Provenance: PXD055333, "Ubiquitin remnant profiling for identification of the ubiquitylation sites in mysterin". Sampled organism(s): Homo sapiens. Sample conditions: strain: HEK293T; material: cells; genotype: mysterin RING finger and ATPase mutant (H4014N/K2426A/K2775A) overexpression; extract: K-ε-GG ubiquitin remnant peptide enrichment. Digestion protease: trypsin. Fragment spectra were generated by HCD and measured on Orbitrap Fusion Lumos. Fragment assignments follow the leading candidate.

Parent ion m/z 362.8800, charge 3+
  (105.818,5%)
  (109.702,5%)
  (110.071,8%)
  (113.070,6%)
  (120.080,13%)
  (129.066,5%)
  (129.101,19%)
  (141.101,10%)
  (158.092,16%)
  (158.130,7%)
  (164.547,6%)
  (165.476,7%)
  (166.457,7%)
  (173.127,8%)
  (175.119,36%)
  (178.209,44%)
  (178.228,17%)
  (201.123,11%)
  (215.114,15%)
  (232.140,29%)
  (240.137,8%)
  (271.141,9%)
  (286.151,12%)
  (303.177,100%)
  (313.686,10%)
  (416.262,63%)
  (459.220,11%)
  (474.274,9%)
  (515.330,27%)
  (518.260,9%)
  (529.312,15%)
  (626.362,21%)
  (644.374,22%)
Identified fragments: [(175.119, "y1 +R"), (232.140, "y2 +G"), (303.177, "y3 +A"), (416.262, "y4 +L"), (515.330, "y5 +V"), (644.374, "y6 +E"), (201.123, "b2 +IS"), (158.092, "y1-NH3"), (215.114, "y2-NH3"), (286.151, "y3-NH3"), (626.362, "y6-H2O"), (313.686, "y6-H2O²⁺"), (173.127, "a2"), (129.066, "int AG"), (459.220, "int SK[+114.0429]E")]
Plausible peptides:
1) ISK[+114.0429]EVLAGR (99%)
Modifications: a diglycine remnant of ubiquitin on K3 | Chemical formula: C46H83N15O15 | Calculated monoisotopic mass: 1085.6193 Da | Error: -1.0 ppm | Explained intensity: 66% | Cleavages seen: 7 of 8 | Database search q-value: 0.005 | Protein: Heterogeneous nuclear ribonucleoprotein U (HNRNPU, Q00839) | Observed mass: 1085.618 Da | Order taken from the database: I1-S2